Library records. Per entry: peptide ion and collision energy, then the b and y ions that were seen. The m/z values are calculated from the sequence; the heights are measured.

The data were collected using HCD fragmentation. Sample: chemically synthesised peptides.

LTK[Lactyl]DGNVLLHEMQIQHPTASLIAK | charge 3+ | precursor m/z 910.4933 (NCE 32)
(147.113 64) = y1,
(215.139 32) = b2,
(218.150 74) = y2,
(331.234 12) = y3,
(400.747 6) = y8 2+,
(415.255 10) = b3,
(444.318 3) = y4,
(457.253 1) = b8 2+,
(469.277 14) = y9 2+,
(530.282 12) = b4,
(531.350 7) = y5,
(582.325 9) = b10 2+,
(587.304 1) = b5,
(589.848 9) = y11 2+,
(602.387 6) = y6,
(701.346 7) = b6,
(703.435 3) = y7,
(712.366 4) = b12 2+,
(719.398 4) = y13 2+,
(776.395 23) = b13 2+,
(800.415 17) = b7,
(800.488 100) = y8,
(832.937 2) = b14 2+,
(852.448 53) = y15 2+,
(896.967 6) = b15 2+,
(908.991 10) = y16 2+,
(913.499 17) = b8,
(937.547 22) = y9,
(965.496 31) = b16 2+,
(965.533 22) = y17 2+,
(1015.067 18) = y18 2+,
(1026.583 2) = b9,
(1065.605 13) = y10,
(1072.088 5) = y19 2+,
(1100.065 4) = b19 2+,
(1100.599 8) = y20 2+,
(1143.581 8) = b20 2+,
(1158.112 42) = y21 2+,
(1163.642 7) = b10,
(1178.689 9) = y11,
(1200.123 2) = b21 2+,
(1256.665 8) = b22 2+,
(1258.171 21) = y22 2+,
(1292.184 2) = b23 2+,
(1292.684 8) = b11,
(1306.748 3) = y12,
(1308.694 12) = y23 2+,
(1423.725 10) = b12,
(1437.788 6) = y13,
(1551.784 1) = b13,
(1664.868 1) = b14,
(1703.890 6) = y15,
(1792.926 5) = b15,
(1816.974 3) = y16,
(1930.058 5) = y17

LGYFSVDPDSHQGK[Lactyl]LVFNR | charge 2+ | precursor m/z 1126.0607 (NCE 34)
(171.113 2) = b2,
(175.119 12) = y1,
(289.162 5) = y2,
(334.176 29) = b3,
(436.230 25) = y3,
(481.245 4) = b4,
(535.299 16) = y4,
(568.277 4) = b5,
(585.823 6) = y9 2+,
(629.339 8) = y10 2+,
(648.383 14) = y5,
(667.345 2) = b6,
(686.852 2) = y11 2+,
(735.378 35) = y12 2+,
(782.372 3) = b7,
(792.892 4) = y13 2+,
(842.426 2) = y14 2+,
(848.499 4) = y6,
(885.942 5) = y15 2+,
(905.520 38) = y7,
(959.476 4) = y16 2+,
(1033.579 29) = y8,
(1170.638 14) = y9,
(1218.543 3) = b11,
(1257.670 40) = y10,
(1346.601 2) = b12,
(1372.697 8) = y11,
(1403.623 1) = b13,
(1469.750 100) = y12,
(1584.776 23) = y13,
(1603.739 3) = b14,
(1683.845 6) = y14,
(1770.877 9) = y15

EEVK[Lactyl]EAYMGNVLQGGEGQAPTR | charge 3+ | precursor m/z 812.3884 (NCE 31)
(175.119 13) = y1,
(259.092 13) = b2,
(276.167 3) = y2,
(358.161 1) = b3,
(373.219 36) = y3,
(444.257 14) = y4,
(461.214 2) = b7 2+,
(500.744 5) = y10 2+,
(526.734 2) = b8 2+,
(558.277 9) = b4,
(572.315 2) = y5,
(629.337 40) = y6,
(661.800 2) = b11 2+,
(687.320 10) = b5,
(757.873 3) = y15 2+,
(758.379 30) = y7,
(810.882 5) = b14 2+,
(815.401 20) = y8,
(872.422 100) = y9,
(921.420 27) = b7,
(1000.481 57) = y10,
(1052.460 13) = b8,
(1109.482 5) = b9,
(1113.565 48) = y11,
(1212.633 1) = y12,
(1223.525 11) = b10,
(1322.593 4) = b11

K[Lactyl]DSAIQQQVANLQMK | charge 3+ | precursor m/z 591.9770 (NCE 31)
(147.113 9) = y1,
(260.152 5) = y4 2+,
(278.153 10) = y2,
(294.155 2) = b5 2+,
(316.150 14) = b2,
(358.185 9) = b6 2+,
(402.226 1) = y7 2+,
(403.182 7) = b3,
(406.212 5) = y3,
(422.214 8) = b7 2+,
(474.219 29) = b4,
(486.243 5) = b8 2+,
(519.296 8) = y4,
(535.777 1) = b9 2+,
(587.304 18) = b5,
(633.339 8) = y5,
(684.859 1) = b12 2+,
(686.374 85) = y12 2+,
(704.376 36) = y6,
(715.362 8) = b6,
(803.444 20) = y7,
(814.409 100) = b14 2+,
(843.421 6) = b7,
(931.503 9) = y8,
(971.479 2) = b8,
(1059.562 3) = y9

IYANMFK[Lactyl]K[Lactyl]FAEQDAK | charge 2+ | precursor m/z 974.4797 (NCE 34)
(147.113 27) = y1,
(218.150 48) = y2,
(277.155 74) = b2,
(333.177 29) = y3,
(348.192 40) = b3,
(461.235 32) = y4,
(462.235 20) = b4,
(590.278 49) = y5,
(593.275 15) = b5,
(661.315 68) = y6,
(808.384 89) = y7,
(808.395 89) = b12 2+,
(1008.500 100) = y8,
(1208.616 72) = y9,
(1355.684 67) = y10,
(1486.725 25) = y11,
(1600.768 14) = y12,
(1671.805 19) = y13

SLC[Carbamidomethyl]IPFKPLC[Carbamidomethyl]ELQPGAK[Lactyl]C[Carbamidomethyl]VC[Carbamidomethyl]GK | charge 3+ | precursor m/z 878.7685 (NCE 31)
(147.113 41) = y1,
(201.123 100) = b2,
(204.134 46) = y2,
(361.154 3) = b3,
(412.194 14) = y6 2+,
(718.359 4) = b6,
(846.454 3) = b7,
(943.507 6) = b8,
(958.973 39) = y16 2+,
(1006.521 4) = b17 2+

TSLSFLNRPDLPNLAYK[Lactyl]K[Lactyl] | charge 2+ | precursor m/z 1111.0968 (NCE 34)
(189.087 49) = b2,
(302.171 24) = b3,
(389.203 78) = b4,
(649.356 23) = b6,
(919.500 23) = b8,
(1131.579 100) = b10,
(1244.663 74) = b11,
(1455.759 51) = b13

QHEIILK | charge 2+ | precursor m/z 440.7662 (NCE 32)
(147.113 100) = y1,
(260.197 32) = y2,
(266.125 3) = b2,
(311.171 4) = b5 2+,
(373.281 10) = y3,
(376.737 11) = y6 2+,
(395.167 13) = b3,
(486.365 12) = y4,
(508.251 7) = b4,
(615.408 20) = y5,
(621.336 5) = b5,
(734.420 1) = b6,
(752.466 6) = y6

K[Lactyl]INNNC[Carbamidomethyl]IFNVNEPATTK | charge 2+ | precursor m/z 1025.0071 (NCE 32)
(147.113 39) = y1,
(248.160 11) = y2,
(314.207 51) = b2,
(349.208 38) = y3,
(420.245 8) = y4,
(428.250 28) = b3,
(430.230 20) = y8 2+,
(517.298 100) = y5,
(542.293 46) = b4,
(646.341 33) = y6,
(754.364 27) = y13 2+,
(760.384 55) = y7,
(859.452 28) = y8,
(973.495 82) = y9,
(1120.563 68) = y10,
(1233.647 78) = y11,
(1289.631 9) = b10

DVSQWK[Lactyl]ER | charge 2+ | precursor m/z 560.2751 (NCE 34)
(175.119 39) = y1,
(215.103 31) = b2,
(302.135 3) = b3,
(304.162 28) = y2,
(345.682 1) = y4 2+,
(409.711 1) = y5 2+,
(504.278 82) = y3,
(690.357 82) = y4,
(818.416 21) = y5,
(905.448 100) = y6